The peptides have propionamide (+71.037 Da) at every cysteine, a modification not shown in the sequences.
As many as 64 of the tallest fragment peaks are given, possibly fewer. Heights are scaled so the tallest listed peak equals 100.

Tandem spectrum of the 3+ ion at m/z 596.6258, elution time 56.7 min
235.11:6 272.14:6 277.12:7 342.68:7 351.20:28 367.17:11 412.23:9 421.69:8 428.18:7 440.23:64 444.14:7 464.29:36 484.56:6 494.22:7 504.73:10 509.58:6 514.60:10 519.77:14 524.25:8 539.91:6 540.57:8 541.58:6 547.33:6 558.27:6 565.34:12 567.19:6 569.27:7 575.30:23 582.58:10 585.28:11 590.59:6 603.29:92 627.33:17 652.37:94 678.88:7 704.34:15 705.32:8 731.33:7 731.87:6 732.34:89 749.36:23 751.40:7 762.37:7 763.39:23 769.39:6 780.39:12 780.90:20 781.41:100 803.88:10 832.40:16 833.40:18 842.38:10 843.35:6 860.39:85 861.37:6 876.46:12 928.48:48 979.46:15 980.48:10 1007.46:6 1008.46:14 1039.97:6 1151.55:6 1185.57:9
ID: RPGEYEQFESTIGFK
P(correct): 99%
Mods: none
Elemental formula: C81H118N20O26
Matched intensity: 69%
Backbone bonds with an ion: 9 of 14
Protein match: Band 4.1-like protein 1 (EPB41L1, Q9H4G0)
Taxon: Homo sapiens
Ions assigned:
277.12  int FE
351.20  y3
421.69  b7-18^2+
440.23  b4
464.29  y4
519.77  y9-18^2+
547.33  y5-18
565.34  y5
575.30  a5
585.28  b5-18
603.29  b5
652.37  y6
704.34  a6
732.34  b6
763.39  y7-18
781.41  y7
832.40  a7
842.38  b7-18
843.35  b7-17
860.39  b7
928.48  y8
979.46  a8
1007.46  b8
1185.57  y10

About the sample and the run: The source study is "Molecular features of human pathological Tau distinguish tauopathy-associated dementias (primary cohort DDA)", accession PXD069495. The biological material was derived from Homo sapiens. Recorded for this sample: material: cerebral cortex; clinical group: chronic traumatic encephalopathy; extract: sarkosyl-insoluble fraction. Proteins were subjected to digestion with trypsin. The instrument used was timsTOF Pro.